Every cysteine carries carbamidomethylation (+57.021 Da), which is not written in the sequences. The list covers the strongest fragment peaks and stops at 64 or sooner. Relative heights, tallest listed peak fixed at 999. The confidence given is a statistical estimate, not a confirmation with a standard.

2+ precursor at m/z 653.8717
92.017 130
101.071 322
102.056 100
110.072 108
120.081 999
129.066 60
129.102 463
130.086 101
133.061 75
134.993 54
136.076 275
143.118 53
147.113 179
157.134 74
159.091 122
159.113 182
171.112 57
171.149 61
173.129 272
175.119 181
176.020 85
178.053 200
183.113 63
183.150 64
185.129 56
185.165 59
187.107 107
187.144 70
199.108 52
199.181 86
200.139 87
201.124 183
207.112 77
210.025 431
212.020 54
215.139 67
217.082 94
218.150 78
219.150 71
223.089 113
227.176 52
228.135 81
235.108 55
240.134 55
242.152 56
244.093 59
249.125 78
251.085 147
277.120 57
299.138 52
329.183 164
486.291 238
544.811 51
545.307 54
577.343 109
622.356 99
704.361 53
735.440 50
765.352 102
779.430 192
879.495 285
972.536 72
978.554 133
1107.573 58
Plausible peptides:
1. SLQVGSIGSFLAK (99%)
Modified residues: none
Molecular formula: C59H99N15O18
Explained intensity: 43%
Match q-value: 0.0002
Order not fixed by the main ion series: S1-L2, G5-S6, G8-L11
Interpreted peaks: 120.081 -> immonium F, 129.102 -> y1-H2O, 101.071 -> immonium Q, 879.495 -> y9, 173.129 -> a2, 201.124 -> b2, 147.113 -> y1, 329.183 -> b3, 978.554 -> y10, 130.086 -> y1-NH3, 622.356 -> y6, 200.139 -> y2-H2O, 218.150 -> y2, 183.113 -> b2-H2O, 545.307 -> y11-NH3^2, 544.811 -> y11-H2O^2, 735.440 -> y7

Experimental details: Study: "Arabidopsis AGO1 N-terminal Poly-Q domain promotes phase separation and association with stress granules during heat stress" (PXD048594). Sampled organism(s): Arabidopsis thaliana. Sample details: material: seedlings, GFP immunoprecipitate. Protease used: trypsin. Note that the instrument was Q Exactive Plus.